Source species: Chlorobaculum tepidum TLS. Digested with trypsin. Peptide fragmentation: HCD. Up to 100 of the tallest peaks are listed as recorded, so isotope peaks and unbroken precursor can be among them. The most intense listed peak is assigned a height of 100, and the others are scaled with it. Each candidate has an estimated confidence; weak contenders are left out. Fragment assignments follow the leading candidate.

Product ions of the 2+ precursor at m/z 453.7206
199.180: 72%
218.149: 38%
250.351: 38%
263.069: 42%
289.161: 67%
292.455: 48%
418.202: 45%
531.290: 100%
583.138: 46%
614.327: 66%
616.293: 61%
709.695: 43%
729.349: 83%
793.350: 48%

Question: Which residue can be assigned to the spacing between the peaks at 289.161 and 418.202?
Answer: A residue mass of 129.043, that of glutamate (E), matches the observed gap of 129.041.

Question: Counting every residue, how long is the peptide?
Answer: The peptide has 7 residues.

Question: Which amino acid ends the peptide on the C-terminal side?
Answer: The residue is arginine (R).

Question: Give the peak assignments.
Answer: 289.16 y(2)+ +NR | 418.20 y(3)+ +E | 531.29 y(4)+ +I | 793.35 y(6)+ +DM[+15.9949] | 614.33 y(5)-CH4SO+ | 729.35 y(6)-CH4SO+

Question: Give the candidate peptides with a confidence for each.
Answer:
* LDM[+15.9949]IENR [0.99]

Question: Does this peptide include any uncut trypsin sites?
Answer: The peptide contains none.

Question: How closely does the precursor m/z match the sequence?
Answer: Calculated m/z 453.7211 implies an error of -1.1 ppm.

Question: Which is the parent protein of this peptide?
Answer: Argininosuccinate synthase (argG, Q8KDE0), residues 258 to 264.

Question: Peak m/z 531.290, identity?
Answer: Identity of m/z 531.290: y(4)+ - the last 4 residues (IENR), charge 1+.